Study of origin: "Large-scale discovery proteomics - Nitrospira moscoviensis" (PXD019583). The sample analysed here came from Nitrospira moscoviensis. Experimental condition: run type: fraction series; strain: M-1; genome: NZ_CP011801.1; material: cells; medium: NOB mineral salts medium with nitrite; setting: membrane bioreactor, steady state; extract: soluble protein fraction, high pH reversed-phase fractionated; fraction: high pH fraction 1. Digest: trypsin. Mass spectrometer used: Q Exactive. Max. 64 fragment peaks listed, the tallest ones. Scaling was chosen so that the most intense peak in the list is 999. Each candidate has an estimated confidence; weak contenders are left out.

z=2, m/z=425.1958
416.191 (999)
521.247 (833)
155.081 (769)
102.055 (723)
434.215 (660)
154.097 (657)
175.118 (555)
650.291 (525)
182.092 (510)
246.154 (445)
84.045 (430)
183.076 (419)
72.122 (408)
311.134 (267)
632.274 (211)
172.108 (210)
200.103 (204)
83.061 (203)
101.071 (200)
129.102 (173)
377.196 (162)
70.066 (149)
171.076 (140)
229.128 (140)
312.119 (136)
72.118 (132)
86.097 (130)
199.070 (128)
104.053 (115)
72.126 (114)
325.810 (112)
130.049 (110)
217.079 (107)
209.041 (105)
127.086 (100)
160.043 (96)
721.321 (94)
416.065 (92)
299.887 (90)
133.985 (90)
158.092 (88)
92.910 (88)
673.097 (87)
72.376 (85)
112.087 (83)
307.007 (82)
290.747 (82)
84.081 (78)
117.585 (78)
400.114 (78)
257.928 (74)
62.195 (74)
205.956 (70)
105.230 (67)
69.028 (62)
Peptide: QAESGMAR
Probability: 0.99
Modified residues: none
Elemental formula: C32H56N12O13S
Monoisotopic mass: 848.3811 Da
Precursor error: -4.7 ppm
Share of listed intensity explained: 64%
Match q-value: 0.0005
Protein's organism: Nitrospira moscoviensis
Observed mass: 848.377 Da
Order not shown by the fragments: none
Ion assignments: 84.045 = Imm-E-H2O, 101.071 = a1, 102.055 = Imm-E, 104.053 = Imm-M, 112.087 = Imm-R-NH3, 158.092 = y1-NH3, 172.108 = a2, 175.118 = y1, 182.092 = b2-H2O, 183.076 = b2-NH3, 199.070 = internal-ES-H2O, 200.103 = b2, 217.079 = internal-ES, 229.128 = y2-NH3, 246.154 = y2, 311.134 = b3-H2O, 312.119 = b3-NH3, 377.196 = y3, 416.191 = precursor-H2O++, 434.215 = y4, 521.247 = y5, 632.274 = y6-H2O, 650.291 = y6, 721.321 = y7